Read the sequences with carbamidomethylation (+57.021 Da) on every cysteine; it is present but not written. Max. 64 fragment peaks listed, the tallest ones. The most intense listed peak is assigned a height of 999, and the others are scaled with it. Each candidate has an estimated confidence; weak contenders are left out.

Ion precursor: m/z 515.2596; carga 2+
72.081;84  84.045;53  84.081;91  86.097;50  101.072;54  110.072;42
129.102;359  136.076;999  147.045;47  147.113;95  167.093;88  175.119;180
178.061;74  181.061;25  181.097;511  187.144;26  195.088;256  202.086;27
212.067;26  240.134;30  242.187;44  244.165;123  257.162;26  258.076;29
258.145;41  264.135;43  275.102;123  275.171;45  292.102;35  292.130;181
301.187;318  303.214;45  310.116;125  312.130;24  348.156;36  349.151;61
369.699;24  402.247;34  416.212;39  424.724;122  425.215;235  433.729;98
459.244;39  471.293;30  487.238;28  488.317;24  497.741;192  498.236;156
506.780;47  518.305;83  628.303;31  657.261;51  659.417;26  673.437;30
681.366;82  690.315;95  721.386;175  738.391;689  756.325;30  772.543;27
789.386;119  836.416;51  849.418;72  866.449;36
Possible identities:
* YQGYTNKR, probability 99%
Mods: none
Molecular formula: C45H68N14O14
Mass error: +0.7 ppm
Bond coverage: 6 of 7
From protein: Large ribosomal subunit protein uL23 (rplW, Q99S23)
Protein's organism: Staphylococcus aureus
Neutral mass: 1028.505 Da
Order not fixed by the main ion series: T5-N6
Fragment ions: immonium Q-NH3 = 84.045 | immonium K-NH3 = 84.081 | immonium Q = 101.072 | immonium Y = 136.076 | y1 = 175.119 | a2 = 264.135 | b2-NH3 = 275.102 | b2 = 292.130 | y2 = 303.214 | b3 = 349.151 | y6^2 = 369.699 | y7-H2O^2 = 424.724 | y7-NH3^2 = 425.215 | y7^2 = 433.729 | y4 = 518.305 | y5 = 681.366 | y6 = 738.391 | y7-NH3 = 849.418 | y7 = 866.449
Further peaks fit a co-eluting peptide: GHDPSYVQK, charge 2, m/z 515.75; its peaks: y1 = 147.113 | b2 = 195.088 | y2 = 275.171 | b3 = 310.116 | b6 = 657.261 | y6 = 721.386 | y7 = 836.416

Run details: Sample: Staphylococcus aureus. Sample details: material: cytoplasmic proteins; method: label-free nanoLC-MS/MS. For digestion, trypsin was used.